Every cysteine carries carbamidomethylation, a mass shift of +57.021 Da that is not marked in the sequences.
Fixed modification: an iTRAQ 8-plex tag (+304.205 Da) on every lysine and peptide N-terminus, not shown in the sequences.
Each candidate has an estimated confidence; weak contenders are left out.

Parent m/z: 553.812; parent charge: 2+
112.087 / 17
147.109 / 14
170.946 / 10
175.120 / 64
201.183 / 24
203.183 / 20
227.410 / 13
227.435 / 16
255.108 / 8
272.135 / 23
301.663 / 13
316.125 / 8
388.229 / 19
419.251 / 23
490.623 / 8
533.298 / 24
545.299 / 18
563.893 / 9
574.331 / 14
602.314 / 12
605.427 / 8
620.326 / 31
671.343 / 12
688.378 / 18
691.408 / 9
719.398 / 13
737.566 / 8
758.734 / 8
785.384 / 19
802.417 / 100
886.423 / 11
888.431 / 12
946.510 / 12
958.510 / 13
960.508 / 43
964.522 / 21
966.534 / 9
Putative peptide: NNSVVNR, highly likely, 95%
Modified residues: only the fixed ones
Theoretical neutral mass: 1105.6147 Da
Explained intensity: 42%
Organism: Capra hircus
Residues the ladder does not order: V5-N6
Fragment matches:
- y1, 175.120
- y3, 388.229
- y5, 574.331
- y6, 688.378
- b1, 419.251
- b2, 533.298
- b3, 620.326
- b4, 719.398
- y2-NH3, 272.135
- y6-NH3, 671.343
- b3-H2O, 602.314
- a4, 691.408
- precursor-NH3 2+, 545.299
- R-NH3 immonium, 112.087

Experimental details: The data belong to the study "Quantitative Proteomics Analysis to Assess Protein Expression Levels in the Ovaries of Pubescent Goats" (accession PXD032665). Taxonomy: Capra hircus. Experimental condition: strain: Anhui white goat; material: ovary; itraq mix: prepubertal and pubertal ovaries. Proteins were proteolysed with trypsin. Which instrument? Q Exactive HF.